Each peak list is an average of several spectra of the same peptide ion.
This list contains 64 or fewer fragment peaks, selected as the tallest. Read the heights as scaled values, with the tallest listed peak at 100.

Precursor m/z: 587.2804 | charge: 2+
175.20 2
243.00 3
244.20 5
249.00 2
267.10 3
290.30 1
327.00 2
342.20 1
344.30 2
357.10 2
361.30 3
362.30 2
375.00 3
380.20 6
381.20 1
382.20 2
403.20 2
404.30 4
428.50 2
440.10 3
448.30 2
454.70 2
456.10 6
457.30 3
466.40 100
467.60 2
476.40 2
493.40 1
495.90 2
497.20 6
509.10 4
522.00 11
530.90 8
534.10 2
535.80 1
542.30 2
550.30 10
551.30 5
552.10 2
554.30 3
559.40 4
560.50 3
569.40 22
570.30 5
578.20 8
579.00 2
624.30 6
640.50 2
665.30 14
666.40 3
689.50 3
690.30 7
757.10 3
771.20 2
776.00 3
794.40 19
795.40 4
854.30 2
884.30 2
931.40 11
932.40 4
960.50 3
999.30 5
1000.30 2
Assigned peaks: y1 (175.20); b3 (380.20); b3 13C (381.20); y3 (403.20); y7²⁺ (466.40); y8-H2O²⁺ (522.00); y4 (550.30); b5 (624.30); y5 (665.30); y5 13C (666.40); y6 (794.40); y6 13C (795.40); y7 (931.40); y7 13C (932.40)
Top hit: IEHEDFLDR 99%
Modified residues: none
Elemental formula: C51H76N14O18
Theoretical neutral mass: 1172.5462 Da
Share of listed intensity explained: 53%
Protein: Glucose-6-phosphate 1-dehydrogenase (zwf1, O00091)
Position in protein: 55-63
Taxon: Schizosaccharomyces pombe
Residues whose order the peaks leave open: I1-E2, L7-D8

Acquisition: The sample derives from Schizosaccharomyces pombe. Fragment ions were generated by CID. MS2 resolution: low (0.5 m/z tolerance).